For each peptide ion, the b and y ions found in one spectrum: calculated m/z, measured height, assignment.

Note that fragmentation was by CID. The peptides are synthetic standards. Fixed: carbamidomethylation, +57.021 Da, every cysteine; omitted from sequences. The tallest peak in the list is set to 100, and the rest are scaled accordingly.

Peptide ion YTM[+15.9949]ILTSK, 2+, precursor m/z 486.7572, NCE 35
147.113	3 y1+
234.145	10 y2+
265.118	28 b2+
335.193	32 y3+
354.702	8 y6++
405.225	10 y7++
412.154	11 b3+
448.277	23 y4+
525.238	10 b4+
561.361	34 y5+
638.322	17 b5+
708.396	100 y6+
739.370	22 b6+
809.444	25 y7+
826.401	7 b7+

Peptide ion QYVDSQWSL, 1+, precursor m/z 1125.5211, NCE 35
391.198	6 b3+
405.213	6 y3+
506.225	11 b4+
533.272	9 y4+
593.257	17 b5+
620.304	9 y5+
721.315	43 b6+
735.331	11 y6+
834.399	26 y7+
907.394	100 b7+
994.427	71 b8+
997.463	3 y8+

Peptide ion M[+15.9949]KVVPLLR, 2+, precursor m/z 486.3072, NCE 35
175.119	3 y1+
276.138	33 b2+
375.206	49 b3+
412.789	3 y7++
474.274	21 b4+
498.340	57 y4+
597.408	100 y5+
684.411	2 b6+
696.477	91 y6+
797.495	5 b7+
824.572	3 y7+

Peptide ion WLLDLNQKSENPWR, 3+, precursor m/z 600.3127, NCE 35
300.171	10 b2+
413.255	2 b3+
458.251	5 y3+
522.765	2 y8++
528.282	1 b4+
572.294	6 y4+
579.786	7 y9++
614.322	1 b10++
636.328	5 y10++
693.842	10 y11++
701.337	1 y5+
750.384	100 y12++
788.369	3 y6+
806.926	11 y13++

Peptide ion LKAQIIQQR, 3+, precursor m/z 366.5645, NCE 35
175.119	6 y1+
216.122	4 y3++
242.186	4 b2+
272.664	17 y4++
277.687	12 b5++
303.178	12 y2+
313.223	2 b3+
329.206	4 y5++
334.229	34 b6++
398.258	5 b7++
428.754	9 y7++
431.236	100 y3+
441.282	6 b4+
462.287	2 b8++
492.801	9 y8++
544.320	13 y4+
554.366	42 b5+
657.404	1 y5+
667.450	3 b6+

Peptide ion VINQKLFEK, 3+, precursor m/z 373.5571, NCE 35
213.160	8 b2+
423.224	2 y3+
453.756	100 y7++
510.298	41 y8++
536.308	1 y4+

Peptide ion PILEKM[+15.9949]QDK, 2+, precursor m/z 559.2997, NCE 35
211.144	36 b2+
262.140	5 y2+
324.228	16 b3+
333.168	1 y5++
390.198	6 y3+
397.689	2 y6++
428.733	3 b7++
453.271	20 b4+
454.231	54 y7++
486.247	13 b8++
510.773	30 y8++
537.234	37 y4+
581.366	9 b5+
665.329	32 y5+
728.401	2 b6+
794.371	39 y6+
856.460	6 b7+
907.455	100 y7+
971.487	25 b8+
1020.539	4 y8+

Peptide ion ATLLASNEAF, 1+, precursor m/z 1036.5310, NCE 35
399.260	2 b4+
470.297	10 b5+
480.209	2 y4+
557.329	8 b6+
567.241	8 y5+
638.278	12 y6+
671.372	7 b7+
751.362	16 y7+
800.415	81 b8+
864.446	8 y8+
871.452	100 b9+